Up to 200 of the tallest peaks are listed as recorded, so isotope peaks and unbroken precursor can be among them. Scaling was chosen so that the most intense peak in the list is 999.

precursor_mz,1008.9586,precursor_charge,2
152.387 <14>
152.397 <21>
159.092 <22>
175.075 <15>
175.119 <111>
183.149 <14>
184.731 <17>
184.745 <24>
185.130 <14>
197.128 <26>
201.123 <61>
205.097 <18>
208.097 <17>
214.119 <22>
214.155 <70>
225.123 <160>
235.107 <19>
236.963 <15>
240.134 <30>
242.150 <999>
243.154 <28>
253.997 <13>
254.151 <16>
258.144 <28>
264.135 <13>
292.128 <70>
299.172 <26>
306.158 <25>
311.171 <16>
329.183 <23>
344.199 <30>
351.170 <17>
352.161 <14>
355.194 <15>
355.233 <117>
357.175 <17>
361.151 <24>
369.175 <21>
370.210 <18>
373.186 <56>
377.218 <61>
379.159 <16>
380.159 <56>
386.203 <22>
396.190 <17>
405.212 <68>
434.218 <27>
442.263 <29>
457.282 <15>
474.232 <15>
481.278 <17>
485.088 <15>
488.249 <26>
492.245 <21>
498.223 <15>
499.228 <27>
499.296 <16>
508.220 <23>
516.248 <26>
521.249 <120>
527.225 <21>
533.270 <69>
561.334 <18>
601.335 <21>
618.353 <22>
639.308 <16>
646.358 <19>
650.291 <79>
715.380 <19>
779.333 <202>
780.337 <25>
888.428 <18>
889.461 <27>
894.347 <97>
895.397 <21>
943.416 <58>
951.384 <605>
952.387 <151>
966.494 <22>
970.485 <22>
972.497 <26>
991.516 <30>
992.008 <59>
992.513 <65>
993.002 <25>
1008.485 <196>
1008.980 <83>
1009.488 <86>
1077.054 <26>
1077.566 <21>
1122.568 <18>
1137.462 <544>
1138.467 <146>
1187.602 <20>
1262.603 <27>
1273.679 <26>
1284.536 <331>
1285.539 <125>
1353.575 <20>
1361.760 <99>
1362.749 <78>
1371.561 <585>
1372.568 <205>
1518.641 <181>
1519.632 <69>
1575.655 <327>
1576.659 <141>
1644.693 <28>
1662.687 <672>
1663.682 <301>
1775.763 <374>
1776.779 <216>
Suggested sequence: LQISGFSFWGDEESQMR (confident, 99%)
Elemental formula: C89H129N23O29S
Theoretical neutral mass: 2015.9047 Da
Precursor error: -1.0 ppm
Explained intensity: 78%
From protein: Sel1 domain protein repeat-containing protein (Pden_4745, A1BBB2)
Residues: 94-110
Protein's organism: Paracoccus denitrificans
Precursor neutral mass: 2015.903 Da
Assignments: 175.12 y1; 306.16 y2; 434.22 y3; 521.25 y4; 650.29 y5; 779.33 y6; 951.38 y8; 1137.46 y9; 1284.54 y10; 1371.56 y11; 1518.64 y12; 1575.66 y13; 1662.69 y14; 1775.76 y15; 242.15 b2; 355.23 b3; 442.26 b4; 646.36 b6; 1644.69 y14-H2O; 943.42 y16-H2O++; 225.12 b2-NH3; 481.28 b5-H2O; 715.38 b7-H2O; 214.16 a2; 201.12 internal IS; 205.10 internal GF; 235.11 internal FS; 240.13 internal ISG-H2O; 258.14 internal ISG; 292.13 internal SGF; 311.17 internal QIS-H2O; 329.18 internal QIS; 379.16 internal SGFS; 386.20 internal QISG; 405.21 internal ISGF; 159.09 imm. W; 243.15 b2 iso1; 780.34 y6 iso1; 952.39 y8 iso1; 1138.47 y9 iso1; 1285.54 y10 iso1; 1372.57 y11 iso1; 1519.63 y12 iso1; 1576.66 y13 iso1; 1663.68 y14 iso1; 1776.78 y15 iso1

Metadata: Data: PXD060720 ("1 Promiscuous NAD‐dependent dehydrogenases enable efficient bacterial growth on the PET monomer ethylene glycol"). In terms of species, the sample is from Paracoccus denitrificans SD1. Conditions of this sample: material: cells. Digestion was done with trypsin. Fragmentation was carried out by HCD, with Orbitrap Exploris 480 as the instrument.